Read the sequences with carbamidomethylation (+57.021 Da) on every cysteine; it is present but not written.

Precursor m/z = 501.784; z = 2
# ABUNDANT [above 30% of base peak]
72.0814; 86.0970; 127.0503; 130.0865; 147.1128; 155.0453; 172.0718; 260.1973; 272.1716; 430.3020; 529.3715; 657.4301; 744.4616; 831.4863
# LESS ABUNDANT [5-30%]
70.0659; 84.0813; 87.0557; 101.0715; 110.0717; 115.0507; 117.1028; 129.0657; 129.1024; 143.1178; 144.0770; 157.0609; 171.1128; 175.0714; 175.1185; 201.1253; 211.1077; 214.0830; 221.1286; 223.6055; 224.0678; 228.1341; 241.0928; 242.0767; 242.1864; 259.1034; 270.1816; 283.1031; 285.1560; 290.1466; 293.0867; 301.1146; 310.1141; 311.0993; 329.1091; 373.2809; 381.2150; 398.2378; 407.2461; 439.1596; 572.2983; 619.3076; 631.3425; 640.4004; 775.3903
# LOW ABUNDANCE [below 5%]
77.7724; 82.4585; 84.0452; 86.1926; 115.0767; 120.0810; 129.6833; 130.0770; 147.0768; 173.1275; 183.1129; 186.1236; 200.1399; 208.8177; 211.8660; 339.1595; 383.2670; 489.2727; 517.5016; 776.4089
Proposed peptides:
#1 GNSSQVGLIK (99%)
PTMs: none | Molecular formula: C42H75N13O15 | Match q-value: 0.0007 | From protein: 14-3-3 domain-containing protein (BJF96_g4740, A0A444S428) | Protein positions: 73-82 | Species: Verticillium dahliae | Observed mass: 1001.553 Da
Fragment annotation: {"72.08": "imm. V", "84.05": "imm. Q-NH3", "84.08": "imm. K-NH3", "86.10": "imm. L/I", "87.06": "imm. N", "101.07": "imm. Q", "129.10": "y1-H2O", "130.09": "y1-NH3", "143.12": "int. GL-CO", "144.08": "a2", "147.08": "int. SS-CO", "147.11": "y1", "155.05": "b2-NH3", "157.06": "int. SS-H2O", "171.11": "int. GL", "172.07": "b2", "175.07": "int. SS", "200.14": "int. QV-CO", "228.13": "int. QV", "241.09": "b3-H2O", "242.08": "b3-NH3", "242.19": "y2-H2O", "259.10": "b3", "260.20": "y2", "270.18": "int. VGL", "285.16": "int. QVG", "329.11": "b4-NH3", "373.28": "y3", "383.27": "int. VGLI", "398.24": "int. QVGL", "407.25": "y8-H2O++", "430.30": "y4", "529.37": "y5", "640.40": "y6-NH3", "657.43": "y6", "744.46": "y7", "831.49": "y8"}

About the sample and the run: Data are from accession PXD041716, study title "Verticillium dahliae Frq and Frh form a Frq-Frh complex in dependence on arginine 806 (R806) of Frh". The sample comes from Verticillium dahliae JR2. Conditions of this sample: strain: JR2; material: mycelium; medium: simulated xylem medium; time: 2 days; extract: GFP pull-down eluate. Proteolysis: trypsin. Measured on Q Exactive HF. Fragment peaks have been charge-reduced to 1+ wherever their charge could be determined.